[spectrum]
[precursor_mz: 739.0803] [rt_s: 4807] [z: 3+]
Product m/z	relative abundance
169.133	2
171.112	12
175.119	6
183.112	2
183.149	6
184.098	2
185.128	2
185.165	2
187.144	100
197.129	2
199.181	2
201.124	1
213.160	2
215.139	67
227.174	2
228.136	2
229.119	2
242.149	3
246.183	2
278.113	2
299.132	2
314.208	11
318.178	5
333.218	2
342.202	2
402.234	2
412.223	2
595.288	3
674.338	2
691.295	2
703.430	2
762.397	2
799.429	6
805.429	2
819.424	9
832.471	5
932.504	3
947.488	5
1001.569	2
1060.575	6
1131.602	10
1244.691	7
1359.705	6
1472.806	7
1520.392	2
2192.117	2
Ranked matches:
1) TLVAGSTILDLALDETRKGGGK (prob. 99%)
Modifications: none
Chemical formula: C95H167N27O33
Precursor mass error: -1.3 ppm
Protein: Alanine--tRNA ligase (alaS, A0AAD3X4U3)
Measured neutral mass: 2214.219 Da
Stretches of unproven order: T1-L2, A4-I8, T16-K18, G19-K22
Matched peaks:
- 171.112: internal-VA
- 185.128: internal-LA
- 185.165: internal-LV-28
- 187.144: a2
- 197.129: b2-18
- 199.181: internal-IL-28
- 201.124: internal-LD-28
- 213.160: internal-LV
- 215.139: b2
- 227.174: internal-IL
- 228.136: internal-VAG
- 229.119: internal-LD
- 314.208: b3
- 318.178: y4
- 342.202: internal-ILD
- 703.430: y7
- 832.471: y8
- 947.488: y9
- 1060.575: y10
- 1131.602: y11
- 1244.691: y12
- 1359.705: y13
- 1472.806: y14

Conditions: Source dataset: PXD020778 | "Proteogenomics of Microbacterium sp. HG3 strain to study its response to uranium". Sample species: Microbacterium sp. Recorded for this sample: strain: HG3. The enzyme used for digestion was trypsin. Acquired on Q Exactive HF.